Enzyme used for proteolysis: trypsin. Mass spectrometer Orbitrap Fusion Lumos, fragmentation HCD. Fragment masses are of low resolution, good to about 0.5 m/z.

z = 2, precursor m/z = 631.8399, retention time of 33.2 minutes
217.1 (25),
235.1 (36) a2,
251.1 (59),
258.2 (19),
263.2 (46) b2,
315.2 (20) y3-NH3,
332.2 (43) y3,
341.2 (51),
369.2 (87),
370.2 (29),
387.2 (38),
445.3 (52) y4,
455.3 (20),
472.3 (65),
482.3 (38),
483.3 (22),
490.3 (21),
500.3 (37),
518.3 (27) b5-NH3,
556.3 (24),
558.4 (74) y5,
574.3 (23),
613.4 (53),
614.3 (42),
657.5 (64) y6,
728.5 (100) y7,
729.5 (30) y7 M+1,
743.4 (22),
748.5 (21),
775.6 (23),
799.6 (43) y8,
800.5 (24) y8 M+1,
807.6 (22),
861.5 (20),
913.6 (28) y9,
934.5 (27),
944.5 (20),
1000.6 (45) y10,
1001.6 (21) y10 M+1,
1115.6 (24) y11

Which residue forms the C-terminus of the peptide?
K, lysine.

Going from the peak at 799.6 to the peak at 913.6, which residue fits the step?
Taking the difference yields 114.0, in agreement with asparagine (N), residue mass 114.0.

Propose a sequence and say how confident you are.
FDSNAAVLLNAK
Est. probability: 99%
Not ruled out: -

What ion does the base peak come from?
m/z 728.5 is identified as y7, representing the last 7 residues (AVLLNAK), charge 1+.

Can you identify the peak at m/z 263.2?
m/z 263.2, ion b2, the first 2 residues (FD), charge 1+.

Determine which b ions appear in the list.
b2.

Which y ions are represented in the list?
y3, y4, y5, y6, y7, y8, y9, y10 and y11.